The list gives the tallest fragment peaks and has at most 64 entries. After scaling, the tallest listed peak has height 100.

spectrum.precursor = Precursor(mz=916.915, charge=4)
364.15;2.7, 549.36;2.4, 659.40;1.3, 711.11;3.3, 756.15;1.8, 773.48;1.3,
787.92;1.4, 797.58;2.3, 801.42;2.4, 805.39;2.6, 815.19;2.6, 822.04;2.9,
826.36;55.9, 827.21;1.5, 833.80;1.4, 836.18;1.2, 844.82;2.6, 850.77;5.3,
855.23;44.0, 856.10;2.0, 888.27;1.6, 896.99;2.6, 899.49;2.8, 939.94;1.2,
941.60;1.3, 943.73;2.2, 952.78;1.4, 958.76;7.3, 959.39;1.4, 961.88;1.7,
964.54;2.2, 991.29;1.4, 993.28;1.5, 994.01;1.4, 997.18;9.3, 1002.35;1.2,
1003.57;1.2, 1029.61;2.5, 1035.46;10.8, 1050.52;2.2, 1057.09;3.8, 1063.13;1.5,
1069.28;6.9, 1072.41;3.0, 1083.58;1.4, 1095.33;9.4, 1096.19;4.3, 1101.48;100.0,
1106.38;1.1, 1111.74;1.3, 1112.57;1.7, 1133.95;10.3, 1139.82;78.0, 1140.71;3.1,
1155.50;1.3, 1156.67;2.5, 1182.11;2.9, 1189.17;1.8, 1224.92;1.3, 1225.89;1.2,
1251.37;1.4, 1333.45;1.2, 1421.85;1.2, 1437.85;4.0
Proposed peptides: {"TFDPTDDQGQFFDR(+10.01)GESYQPVIFYHDEHQK(+8.01)": 0.99}
Mods: a heavy SILAC label on R14 and a heavy SILAC label on K30
Calculated monoisotopic mass: 3663.6298 Da
Explained intensity: 52%
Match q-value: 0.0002
Stretches of unproven order: T1-F2, P4-T5, Q8-G9, Q10-F11, F12-Q19, P20-Y24, H25-D26, E27-K30
Marked peaks: 364.15 = b3, 549.36 = y4, 711.11 = y11^2, 801.42 = y6, 805.39 = y19^3, 896.99 = y21^3, 958.76 = y23^3, 997.18 = y24^3, 1035.46 = y25^3, 1095.33 = y27-18^3, 1101.48 = y27^3, 1139.82 = y28^3

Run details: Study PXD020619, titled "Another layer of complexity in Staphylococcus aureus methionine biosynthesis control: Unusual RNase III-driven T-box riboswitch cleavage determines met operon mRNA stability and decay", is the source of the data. Sample source (organism): Staphylococcus aureus subsp. aureus str. Newman. The digest was prepared with trypsin. Fragmentation = CID. Expect fragment mass errors of up to 0.5 m/z.